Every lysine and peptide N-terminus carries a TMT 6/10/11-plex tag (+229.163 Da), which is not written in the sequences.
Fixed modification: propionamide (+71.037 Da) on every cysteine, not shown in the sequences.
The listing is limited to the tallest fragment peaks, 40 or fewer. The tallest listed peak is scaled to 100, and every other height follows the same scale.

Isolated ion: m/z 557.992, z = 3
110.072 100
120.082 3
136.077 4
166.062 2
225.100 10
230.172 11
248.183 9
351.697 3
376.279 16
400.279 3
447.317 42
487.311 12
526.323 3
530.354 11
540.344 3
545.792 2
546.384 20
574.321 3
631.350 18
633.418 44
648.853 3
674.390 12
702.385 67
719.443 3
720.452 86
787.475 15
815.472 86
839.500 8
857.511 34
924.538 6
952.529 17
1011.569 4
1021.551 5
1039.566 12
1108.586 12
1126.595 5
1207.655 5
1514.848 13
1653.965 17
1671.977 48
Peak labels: 110.07 immonium H, 225.10 int HS, 230.17 cleaved tag, 376.28 y1, 400.28 b2, 447.32 y2, 546.38 y3, 574.32 b3, 631.35 b4, 633.42 y4, 648.85 b11++, 674.39 a5, 702.39 b5, 720.45 y5, 787.48 a6, 815.47 b6, 839.50 y6-H2O, 857.51 y6, 924.54 a7, 952.53 b7, 1011.57 a8, 1021.55 b8-H2O, 1039.57 b8, 1108.59 b9-H2O, 1126.60 b9, 1207.66 b10-H2O, 1671.98 parent
Candidate: GLCGAIHSSVAK
How sure: very high
Modified residues: only the fixed ones
Molecular formula: C67[13C]8H128N18[15N]2O20S
Explained intensity: 89%
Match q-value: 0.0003
Protein: ATP synthase F(1) complex subunit gamma, mitochondrial (Atp5f1c, Q91VR2)
Taxon: Mus musculus
Precursor neutral mass: 1670.954 Da
Order not shown by the fragments: G1-L2

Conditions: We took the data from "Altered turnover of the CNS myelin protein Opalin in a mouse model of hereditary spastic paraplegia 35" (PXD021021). The material is from Mus musculus. Recorded for this sample: material: brain myelin; mixed conditions: wild type and FA2H knockout at 6, 13 and 17 months. Enzyme used for proteolysis: trypsin. Recorded on LTQ Orbitrap Velos. Fragments with a clear isotope pattern were recalculated as singly charged ions.